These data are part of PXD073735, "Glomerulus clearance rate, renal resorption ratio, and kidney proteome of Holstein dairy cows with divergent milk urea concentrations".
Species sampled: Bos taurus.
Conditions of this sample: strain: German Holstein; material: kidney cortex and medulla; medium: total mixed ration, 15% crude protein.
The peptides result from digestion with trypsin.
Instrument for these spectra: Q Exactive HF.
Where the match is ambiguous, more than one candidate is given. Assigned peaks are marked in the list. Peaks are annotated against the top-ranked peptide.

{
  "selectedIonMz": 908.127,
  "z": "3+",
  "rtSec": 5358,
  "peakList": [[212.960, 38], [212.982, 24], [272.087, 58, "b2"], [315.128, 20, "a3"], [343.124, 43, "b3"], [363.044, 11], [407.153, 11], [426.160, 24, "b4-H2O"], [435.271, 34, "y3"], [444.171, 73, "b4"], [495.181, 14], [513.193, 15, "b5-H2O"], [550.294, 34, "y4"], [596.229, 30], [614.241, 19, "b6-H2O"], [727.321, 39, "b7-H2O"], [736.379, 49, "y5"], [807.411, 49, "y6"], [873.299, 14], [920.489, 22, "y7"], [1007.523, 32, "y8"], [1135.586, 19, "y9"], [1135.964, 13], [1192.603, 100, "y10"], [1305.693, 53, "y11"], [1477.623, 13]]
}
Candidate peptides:
1. [Formyl]-QDATSTITSIASNVIGQSLAWDFIR	probable, 90%
Bonds covered: 12 of 24
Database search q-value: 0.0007
Source protein: Aminopeptidase N (ANPEP, P79098)
Protein's organism: Bos taurus
Observed mass: 2721.359 Da